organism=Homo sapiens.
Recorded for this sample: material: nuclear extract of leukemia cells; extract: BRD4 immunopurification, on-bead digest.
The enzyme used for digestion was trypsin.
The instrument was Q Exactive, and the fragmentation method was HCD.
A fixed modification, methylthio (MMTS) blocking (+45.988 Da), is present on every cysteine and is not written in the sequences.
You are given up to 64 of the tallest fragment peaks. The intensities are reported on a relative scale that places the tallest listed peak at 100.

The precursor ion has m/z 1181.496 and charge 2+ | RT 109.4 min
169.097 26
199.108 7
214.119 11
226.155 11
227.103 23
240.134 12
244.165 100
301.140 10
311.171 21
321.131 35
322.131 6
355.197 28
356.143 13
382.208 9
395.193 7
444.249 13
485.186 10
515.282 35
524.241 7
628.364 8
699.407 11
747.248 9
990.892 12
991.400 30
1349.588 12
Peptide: AAAPAPEEEM(+15.99)DECEQALAAEPK
Assignment confidence: 0.90
PTMs: oxidation on M10; Molecular formula: C96H152N24O39S3; Theoretical neutral mass: 2360.9811 Da; Bonds covered: 9 of 21; Source protein: Elongation factor 1-gamma (EEF1G, P26641); Location: 254-275; Organism: Homo sapiens; Observed mass: 2360.977 Da; Order not fixed by the main ion series: P6-M10, D11-Q15, A19-E20, P21-K22
Assigned peaks: 244.165 = y2, 444.249 = y4, 515.282 = y5, 628.364 = y6, 699.407 = y7, 1349.588 = y12, 990.892 = y17++, 214.119 = b3, 311.171 = b4, 382.208 = b5, 226.155 = y2-H2O, 355.197 = y3-H2O, 169.097 = int. AP, 199.108 = int. PE-CO, 227.103 = int. PE, 240.134 = int. AAP, 356.143 = int. PEE, 395.193 = int. PAPE, 485.186 = int. PEEE, 747.248 = int. PEEEM(+15.99)D